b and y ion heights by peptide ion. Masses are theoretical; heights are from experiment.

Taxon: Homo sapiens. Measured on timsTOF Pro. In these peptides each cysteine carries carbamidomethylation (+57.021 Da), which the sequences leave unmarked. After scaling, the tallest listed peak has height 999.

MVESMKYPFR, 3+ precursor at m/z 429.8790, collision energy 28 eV
419.240 914 y3
421.223 584 y6++
529.260 999 y8++
582.303 575 y4
710.398 349 y5
841.439 396 y6
928.471 226 y7

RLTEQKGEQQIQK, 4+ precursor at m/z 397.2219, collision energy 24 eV
270.192 777 b2
371.240 444 b3
388.255 854 y3
407.233 811 b7++
500.283 640 b4
535.783 615 b9++
628.341 999 b5
813.458 401 b7
942.500 555 b8

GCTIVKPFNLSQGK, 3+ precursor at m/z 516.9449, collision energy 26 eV
419.225 609 y4
509.788 999 y9++
646.352 241 y6
666.388 737 y12++
793.420 333 y7
890.473 312 y8
1018.568 404 y9

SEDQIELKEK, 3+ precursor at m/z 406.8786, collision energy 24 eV
276.155 517 y2
404.250 86 y3
460.167 465 b4
517.334 879 y4
646.377 810 y5
759.461 999 y6

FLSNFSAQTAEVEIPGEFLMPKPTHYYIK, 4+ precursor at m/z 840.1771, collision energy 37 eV
260.197 206 y2
261.160 286 b2
348.192 223 b3
423.260 289 y3
461.245 184 y7++
462.235 28 b4
573.819 176 y9++
586.324 220 y4
609.303 451 b5
695.881 173 y11++
696.335 146 b6
723.382 248 y5
767.372 69 b7
769.415 267 y12++
824.430 135 y6
833.937 253 y13++
862.447 160 y14++
895.431 228 b8
910.974 999 y15++
921.483 179 y7
967.516 520 y16++
996.479 132 b9
1032.037 184 y17++
1049.578 182 y8
1067.516 248 b10
1081.571 36 y18++
1146.093 237 y19++
1146.631 116 y9
1181.611 234 y20++
1196.558 168 b11
1232.135 234 y21++
1277.671 25 y10
1295.627 63 b12
1424.669 58 b13